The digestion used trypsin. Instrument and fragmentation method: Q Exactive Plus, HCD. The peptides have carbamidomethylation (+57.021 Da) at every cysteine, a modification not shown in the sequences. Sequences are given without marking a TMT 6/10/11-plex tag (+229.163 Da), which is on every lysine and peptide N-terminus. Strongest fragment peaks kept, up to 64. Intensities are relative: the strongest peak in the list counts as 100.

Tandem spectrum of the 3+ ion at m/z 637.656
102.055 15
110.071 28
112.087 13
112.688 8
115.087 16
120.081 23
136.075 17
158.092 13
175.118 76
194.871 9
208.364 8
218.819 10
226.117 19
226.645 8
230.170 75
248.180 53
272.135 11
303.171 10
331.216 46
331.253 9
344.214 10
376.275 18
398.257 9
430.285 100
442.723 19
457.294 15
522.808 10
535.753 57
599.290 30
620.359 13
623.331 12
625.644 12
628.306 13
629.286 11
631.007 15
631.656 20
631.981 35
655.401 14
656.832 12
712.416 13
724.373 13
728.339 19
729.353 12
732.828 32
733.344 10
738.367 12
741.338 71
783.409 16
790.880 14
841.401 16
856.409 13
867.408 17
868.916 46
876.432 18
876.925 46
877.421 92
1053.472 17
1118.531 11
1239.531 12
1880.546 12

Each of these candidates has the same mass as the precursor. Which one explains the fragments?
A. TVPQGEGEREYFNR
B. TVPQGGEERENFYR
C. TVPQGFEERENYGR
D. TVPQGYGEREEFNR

A, which is TVPQGEGEREYFNR. Matching b and y ions: 14 for A, 12 for B, 8 for C and 9 for D.

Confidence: 99%
Labelled peaks: 175.118 is y1 +R; 599.290 is y4 +YFN; 728.339 is y5 +E; 442.723 is y6(2+) +R; 535.753 is y8(2+) +GE; 741.338 is y12(2+); 790.880 is y13(2+) +V; 331.216 is b1 +T; 430.285 is b2 +V; 655.401 is b4 +PQ; 712.416 is b5 +G; 656.832 is b10(2+); 738.367 is b11(2+) +Y; 868.916 is b13(2+) +FN; 158.092 is y1-17; 272.135 is y2-17; 867.408 is y6-17; 1053.472 is y8-17; 1239.531 is y10-17; 732.828 is y12-17(2+); 631.656 is precursor-18(3+); 631.981 is precursor-17(3+); 226.117 is int PQ; 102.055 is E immonium; 112.087 is R-17 immonium; 120.081 is F immonium; 136.075 is Y immonium; 230.170 is whole tag